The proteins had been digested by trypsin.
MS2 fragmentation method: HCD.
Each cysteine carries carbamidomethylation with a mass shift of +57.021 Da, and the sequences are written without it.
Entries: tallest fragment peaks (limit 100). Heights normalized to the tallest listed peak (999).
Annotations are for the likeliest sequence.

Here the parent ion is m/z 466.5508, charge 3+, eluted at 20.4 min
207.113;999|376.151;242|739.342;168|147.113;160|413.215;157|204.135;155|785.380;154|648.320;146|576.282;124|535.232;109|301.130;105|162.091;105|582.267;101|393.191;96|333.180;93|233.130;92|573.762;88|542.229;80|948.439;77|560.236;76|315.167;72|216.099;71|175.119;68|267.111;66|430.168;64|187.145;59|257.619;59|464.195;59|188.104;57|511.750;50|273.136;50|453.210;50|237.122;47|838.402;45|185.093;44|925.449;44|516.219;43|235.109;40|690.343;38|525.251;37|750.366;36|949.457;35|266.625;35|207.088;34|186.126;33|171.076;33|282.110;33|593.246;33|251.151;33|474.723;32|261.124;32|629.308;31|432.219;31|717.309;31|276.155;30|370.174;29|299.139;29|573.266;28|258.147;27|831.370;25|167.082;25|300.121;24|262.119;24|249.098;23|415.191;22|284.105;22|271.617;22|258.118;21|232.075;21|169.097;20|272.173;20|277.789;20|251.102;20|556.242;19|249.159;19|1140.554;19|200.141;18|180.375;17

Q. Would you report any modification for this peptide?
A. No reportable modification.

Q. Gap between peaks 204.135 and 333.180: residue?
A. The spacing comes out at 129.045. That corresponds to glutamate (E), residue mass 129.043.

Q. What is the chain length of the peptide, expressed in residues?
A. The peptide has 12 residues.

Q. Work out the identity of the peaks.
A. 147.113: y1+ +K, 204.135: y2+ +G, 333.180: y3+ +E, 535.232: y5+ +SD, 648.320: y6+ +L, 785.380: y7+ +H, 393.191: y7++, 948.439: y8+ +Y, 474.723: y8++, 525.251: y9++ +T, 582.267: y10++ +N, 235.109: b2+ +SF, 186.126: y2-H2O+, 315.167: y3-H2O+, 573.266: y10-H2O++, 573.762: y10-NH3++, 207.113: a2+, 188.104: int(NT-CO), 216.099: int(NT), 251.151: int(HL), 262.119: int(FN), 273.136: int(YH-CO), 301.130: int(YH), 453.210: int(HLSD), 516.219: int(NTYH)

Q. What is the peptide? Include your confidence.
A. SFNTYHLSDEGK - secure, 99%

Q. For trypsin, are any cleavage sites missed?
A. It has none.

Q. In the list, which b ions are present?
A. b2.

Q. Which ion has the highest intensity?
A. Ion a2+ is the peak at m/z 207.113: the first 2 residues (SF), charge 1+, minus CO.